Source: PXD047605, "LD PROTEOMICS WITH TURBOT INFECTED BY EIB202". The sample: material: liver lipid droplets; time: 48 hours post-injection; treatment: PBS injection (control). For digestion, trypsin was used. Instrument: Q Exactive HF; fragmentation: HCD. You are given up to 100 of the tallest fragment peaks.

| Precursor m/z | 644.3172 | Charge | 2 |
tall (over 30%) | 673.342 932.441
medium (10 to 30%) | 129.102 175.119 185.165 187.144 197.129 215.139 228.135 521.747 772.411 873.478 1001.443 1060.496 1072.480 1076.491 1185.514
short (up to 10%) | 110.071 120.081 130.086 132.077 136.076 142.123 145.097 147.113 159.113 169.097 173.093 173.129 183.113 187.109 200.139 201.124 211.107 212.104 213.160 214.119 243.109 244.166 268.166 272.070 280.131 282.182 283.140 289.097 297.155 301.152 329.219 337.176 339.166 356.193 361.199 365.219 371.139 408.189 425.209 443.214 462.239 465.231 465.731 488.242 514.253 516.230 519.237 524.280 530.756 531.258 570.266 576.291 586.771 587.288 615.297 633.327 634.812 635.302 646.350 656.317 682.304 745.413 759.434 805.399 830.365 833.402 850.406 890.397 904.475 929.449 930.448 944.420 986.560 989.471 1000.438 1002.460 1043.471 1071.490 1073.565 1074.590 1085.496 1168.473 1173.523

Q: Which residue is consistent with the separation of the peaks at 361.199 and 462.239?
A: Between the peaks lies a gap of 101.040, matching threonine (T), for which the residue mass is 101.048.

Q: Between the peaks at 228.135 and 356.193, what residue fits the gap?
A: The difference is 128.058, which corresponds to glutamine (Q), residue mass 128.059.

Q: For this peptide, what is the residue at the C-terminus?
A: R, that is, arginine.

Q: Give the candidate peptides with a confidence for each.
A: LNQC[+57.0215]VPNTWR 99%

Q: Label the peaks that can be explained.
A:
m/z 673.342: y5
m/z 932.441: y7
m/z 772.411: y6
m/z 1060.496: y8
m/z 521.747: y8-H2O²⁺
m/z 228.135: b2
m/z 175.119: y1
m/z 356.193: b3
m/z 339.166: b3-NH3
m/z 656.317: y5-NH3
m/z 211.107: b2-NH3
m/z 1043.471: y8-NH3
m/z 516.230: b4
m/z 200.139: a2
m/z 337.176: y5²⁺
m/z 576.291: y4
m/z 531.258: y8²⁺ isotope
m/z 462.239: y3
m/z 615.297: b5
m/z 361.199: y2
m/z 530.756: y8²⁺

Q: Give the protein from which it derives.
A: Protein KRI1 homolog (F2P81_014651, A0A6A4SMK3), residues 1646 to 1655; number of other genes with the same peptide: 2.